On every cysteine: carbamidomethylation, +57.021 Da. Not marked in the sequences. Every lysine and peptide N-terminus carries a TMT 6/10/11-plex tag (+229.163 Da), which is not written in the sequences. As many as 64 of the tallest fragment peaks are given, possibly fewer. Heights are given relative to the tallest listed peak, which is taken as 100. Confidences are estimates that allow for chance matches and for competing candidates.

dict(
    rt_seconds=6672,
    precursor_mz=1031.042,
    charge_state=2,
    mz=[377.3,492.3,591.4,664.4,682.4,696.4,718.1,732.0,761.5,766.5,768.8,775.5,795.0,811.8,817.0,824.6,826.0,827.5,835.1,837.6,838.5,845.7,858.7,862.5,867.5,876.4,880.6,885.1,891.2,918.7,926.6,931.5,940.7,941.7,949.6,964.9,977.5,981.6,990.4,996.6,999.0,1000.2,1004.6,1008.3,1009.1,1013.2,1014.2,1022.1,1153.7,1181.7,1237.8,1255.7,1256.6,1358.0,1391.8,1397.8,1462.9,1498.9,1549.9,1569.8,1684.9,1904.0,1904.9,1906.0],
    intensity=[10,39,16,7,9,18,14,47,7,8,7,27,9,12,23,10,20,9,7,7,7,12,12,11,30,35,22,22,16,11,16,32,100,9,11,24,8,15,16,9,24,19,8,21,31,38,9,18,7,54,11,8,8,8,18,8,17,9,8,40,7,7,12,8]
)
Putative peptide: FDATCKPLASTTQY
Estimated confidence: confident, 99%
Calculated mass: 2060.0654 Da | Matched intensity: 53% | Bonds covered: 12 of 13 | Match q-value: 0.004 | Protein match: Myoferlin (Myof, Q69ZN7) | Location: 593-606 | Taxon: Mus musculus | Observed mass: 2060.069 Da | Residues whose order the peaks leave open: P7-L8
Annotated peaks:
377.3 b1
492.3 b2
664.4 b4
732.0 b9++
766.5 y7-NH3
775.5 b10++
824.6 b5
826.0 b11++
862.5 y8-H2O
867.5 b12-H2O++
876.4 b12++
880.6 y8
931.5 b13-H2O++
940.7 b13++
1022.1 p-H2O++
1153.7 a6
1181.7 b6
1237.8 y9
1391.8 b8
1397.8 y10
1462.9 b9
1498.9 y11
1549.9 b10
1569.8 y12
1684.9 y13

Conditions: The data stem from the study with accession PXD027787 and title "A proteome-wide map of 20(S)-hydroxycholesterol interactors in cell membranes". The sample was prepared from Mus musculus. For digestion, trypsin was used. Fragmentation by CID. MS2 resolution: low (0.5 m/z tolerance).